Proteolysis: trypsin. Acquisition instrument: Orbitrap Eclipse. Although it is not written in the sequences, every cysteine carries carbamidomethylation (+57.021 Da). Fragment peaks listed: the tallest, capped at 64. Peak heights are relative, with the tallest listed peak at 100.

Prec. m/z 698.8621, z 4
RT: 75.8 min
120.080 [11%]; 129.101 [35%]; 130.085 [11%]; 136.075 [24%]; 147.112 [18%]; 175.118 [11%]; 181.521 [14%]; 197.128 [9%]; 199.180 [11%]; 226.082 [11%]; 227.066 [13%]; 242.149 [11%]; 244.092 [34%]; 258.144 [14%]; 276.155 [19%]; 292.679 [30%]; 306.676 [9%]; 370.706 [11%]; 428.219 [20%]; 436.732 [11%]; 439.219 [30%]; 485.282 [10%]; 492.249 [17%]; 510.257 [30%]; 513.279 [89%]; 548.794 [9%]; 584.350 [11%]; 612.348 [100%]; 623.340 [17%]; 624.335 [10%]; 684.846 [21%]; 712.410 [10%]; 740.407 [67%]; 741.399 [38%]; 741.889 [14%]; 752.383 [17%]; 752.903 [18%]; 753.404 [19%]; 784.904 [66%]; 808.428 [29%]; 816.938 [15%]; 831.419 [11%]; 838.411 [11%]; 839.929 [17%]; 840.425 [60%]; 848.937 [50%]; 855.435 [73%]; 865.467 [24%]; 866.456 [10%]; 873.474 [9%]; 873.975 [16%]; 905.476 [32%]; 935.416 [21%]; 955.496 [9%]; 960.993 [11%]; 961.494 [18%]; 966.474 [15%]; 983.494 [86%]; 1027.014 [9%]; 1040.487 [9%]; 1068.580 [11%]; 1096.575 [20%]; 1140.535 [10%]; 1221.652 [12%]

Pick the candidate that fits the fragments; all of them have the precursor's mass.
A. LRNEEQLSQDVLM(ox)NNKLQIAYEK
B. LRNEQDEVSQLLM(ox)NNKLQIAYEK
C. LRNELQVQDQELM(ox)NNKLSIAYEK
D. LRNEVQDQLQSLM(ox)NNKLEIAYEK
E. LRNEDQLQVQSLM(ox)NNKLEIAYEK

The answer is D.

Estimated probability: 0.99
Labelled peaks: 147.112 y1, 276.155 y2, 439.219 y3, 510.257 y4, 623.340 y5, 752.383 y6, 865.467 y7, 1221.652 y10, 684.846 y11++, 784.904 y13++, 848.937 y14++, 905.476 y15++, 1027.014 y17++, 513.279 b4, 612.348 b5, 306.676 b5++, 740.407 b6, 370.706 b6++, 855.435 b7, 428.219 b7++, 983.494 b8, 492.249 b8++, 1096.575 b9, 548.794 b9++, 129.101 y1-H2O, 130.085 y1-NH3, 258.144 y2-H2O, 752.903 y13-CH4SO++, 816.938 y14-CH4SO++, 839.929 y14-H2O++, 840.425 y14-NH3++, 873.474 y15-CH4SO++, 960.993 y16-NH3++, 838.411 b7-NH3, 966.474 b8-NH3, 485.282 a4, 584.350 a5, 712.410 a6, 955.496 a8, 1068.580 a9, 226.082 int(NE-H2O), 242.149 int(QL), 244.092 int(NE), 136.075 imm. Y, 753.404 y13-CH4SO++ 13C, 873.975 y15-CH4SO++ 13C, 961.494 y16-NH3++ 13C